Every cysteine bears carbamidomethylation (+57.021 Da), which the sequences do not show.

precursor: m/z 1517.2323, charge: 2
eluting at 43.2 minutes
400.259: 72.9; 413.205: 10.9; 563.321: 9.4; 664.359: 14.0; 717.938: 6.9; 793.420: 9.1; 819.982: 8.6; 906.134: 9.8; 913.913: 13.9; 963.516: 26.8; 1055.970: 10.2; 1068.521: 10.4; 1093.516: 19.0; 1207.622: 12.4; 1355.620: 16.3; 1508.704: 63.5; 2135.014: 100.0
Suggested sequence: NNAIVCNIGHFDNEIDMLGLETYPGVK, very likely
PTMs: only the fixed ones
Bond coverage: 9 of 26
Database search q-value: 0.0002
Precursor neutral mass: 3032.450 Da
Residues whose order the peaks leave open: N1-I8, G9-H10, F11-D12, N13-D16, M17-L18, G19-L20, P24-K27
Assignments: y4 (400.26), y5 (563.32), y6 (664.36), y7 (793.42), b16(2+) (913.91), y9 (963.52), b19-NH3(2+) (1055.97), b10 (1093.52), y11 (1207.62), b12 (1355.62), prec-NH3(2+) (1508.70), y19 (2135.01)

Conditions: Organism(s): Arabidopsis thaliana. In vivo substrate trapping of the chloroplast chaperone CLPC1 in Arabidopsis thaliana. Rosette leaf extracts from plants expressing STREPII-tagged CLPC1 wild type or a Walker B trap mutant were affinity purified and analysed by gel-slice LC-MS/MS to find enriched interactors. Protein digestion was performed with trypsin. Acquired on Q Exactive.